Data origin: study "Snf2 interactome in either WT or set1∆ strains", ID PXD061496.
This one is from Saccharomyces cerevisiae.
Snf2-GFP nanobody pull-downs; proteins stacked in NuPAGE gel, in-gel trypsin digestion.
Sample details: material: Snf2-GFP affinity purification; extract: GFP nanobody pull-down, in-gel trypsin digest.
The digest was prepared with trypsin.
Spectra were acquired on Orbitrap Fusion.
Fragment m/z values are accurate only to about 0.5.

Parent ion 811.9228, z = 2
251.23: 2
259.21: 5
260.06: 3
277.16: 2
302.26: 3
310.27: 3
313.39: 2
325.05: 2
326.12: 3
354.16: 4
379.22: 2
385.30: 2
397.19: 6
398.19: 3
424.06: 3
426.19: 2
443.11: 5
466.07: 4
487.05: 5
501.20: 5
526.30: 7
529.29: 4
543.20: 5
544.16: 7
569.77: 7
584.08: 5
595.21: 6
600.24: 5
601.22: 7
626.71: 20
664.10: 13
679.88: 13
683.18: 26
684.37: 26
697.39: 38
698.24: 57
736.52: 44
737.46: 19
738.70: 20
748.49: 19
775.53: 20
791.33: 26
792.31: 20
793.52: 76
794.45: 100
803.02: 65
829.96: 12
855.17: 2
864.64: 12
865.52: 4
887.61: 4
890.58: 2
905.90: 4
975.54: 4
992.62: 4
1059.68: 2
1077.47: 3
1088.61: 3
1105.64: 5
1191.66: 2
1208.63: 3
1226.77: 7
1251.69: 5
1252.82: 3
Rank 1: EEISD[Carbamidomethyl]QKPIEHIK
Estimated probability: 0.75
Observed mass: 1621.831 Da
Matched peaks: 803.02: p-H2O²⁺; 736.52: y6; 683.18: y11²⁺; 626.71: y10²⁺; 737.46: y6 iso1; 864.64: y7; 526.30: y4; 1226.77: b10; 397.19: y3; 1251.69: y10; 259.21: b2; 354.16: b3-H2O; 992.62: y8; 975.54: y8-NH3; 865.52: y7 iso1; 887.61: b7; 1208.63: b10-H2O; 1252.82: y10 iso1; 379.22: y3-H2O